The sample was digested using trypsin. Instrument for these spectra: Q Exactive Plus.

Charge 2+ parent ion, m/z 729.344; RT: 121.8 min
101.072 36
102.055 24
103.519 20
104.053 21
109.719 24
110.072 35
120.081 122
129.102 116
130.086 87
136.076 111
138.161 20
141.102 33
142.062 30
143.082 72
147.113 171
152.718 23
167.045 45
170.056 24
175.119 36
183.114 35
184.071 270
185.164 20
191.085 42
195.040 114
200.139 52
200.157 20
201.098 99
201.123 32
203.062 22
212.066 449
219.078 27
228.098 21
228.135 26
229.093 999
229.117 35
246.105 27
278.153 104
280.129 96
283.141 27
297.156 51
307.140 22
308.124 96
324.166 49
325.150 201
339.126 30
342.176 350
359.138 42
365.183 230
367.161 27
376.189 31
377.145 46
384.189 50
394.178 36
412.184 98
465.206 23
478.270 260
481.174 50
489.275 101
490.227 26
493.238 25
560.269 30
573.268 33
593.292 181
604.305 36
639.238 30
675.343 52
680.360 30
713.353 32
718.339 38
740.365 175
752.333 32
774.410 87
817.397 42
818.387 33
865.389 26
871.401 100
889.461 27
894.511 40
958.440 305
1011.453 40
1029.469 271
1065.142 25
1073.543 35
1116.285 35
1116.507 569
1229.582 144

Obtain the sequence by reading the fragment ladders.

The 2+ precursor ion, m/z 729.344, has neutral mass 1456.673 Da.

From a start of water plus a proton (19.018), the y ions read from the C-terminal end:
y1 147.113: +128.095 = K
y2 278.153: +131.040 = M
y3 365.183: +87.030 = S
y4 478.270: +113.087 = L/I
y5 593.292: +115.022 = D
y6 740.365: +147.073 = F
y7 871.401: +131.036 = M
y8 958.440: +87.039 = S
y9 1029.469: +71.029 = A
y10 1116.507: +87.038 = S
y11 1229.582: +113.075 = L/I
From the last y ion to the whole peptide (MH+): 228.10 = maybe D + L/I, or E + V, or M + P, or N + N; order not shown

b series, read from the N-terminus, beginning at a proton (1.007):
b2 229.093: +228.086 = maybe M + P, or N + N; order not shown
b3 342.176: +113.083 = L/I
b(n) 865.389: +523.213 = a gap, left open

These steps get as far as (228.086 Da)LSASMFDLSMK, leaving the gaps open. L = Leu or Ile.

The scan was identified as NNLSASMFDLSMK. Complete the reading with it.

- NN: calculated 228.086, observed 228.086
Calculated mass 1456.669 Da; observed 1456.673 Da.

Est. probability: 99%
Fragment annotation: 147.113 y1, 278.153 y2, 365.183 y3, 478.270 y4, 593.292 y5, 740.365 y6, 871.401 y7, 958.440 y8, 1029.469 y9, 1116.507 y10, 1229.582 y11, 229.093 b2, 342.176 b3, 865.389 b8, 129.102 y1-18, 130.086 y1-17, 1011.453 y9-18, 212.066 b2-17, 324.166 b3-18, 325.150 b3-17, 412.184 b4-17, 201.098 a2, 183.114 int(LS-18), 191.085 int(SM-28), 200.139 int(NL-28), 201.123 int(LS), 219.078 int(SM), 228.135 int(NL), 229.117 int(DL), 376.189 int(FDL), 377.145 int(SASM), 481.174 int(SMFD), 104.053 Imm-M, 120.081 Imm-F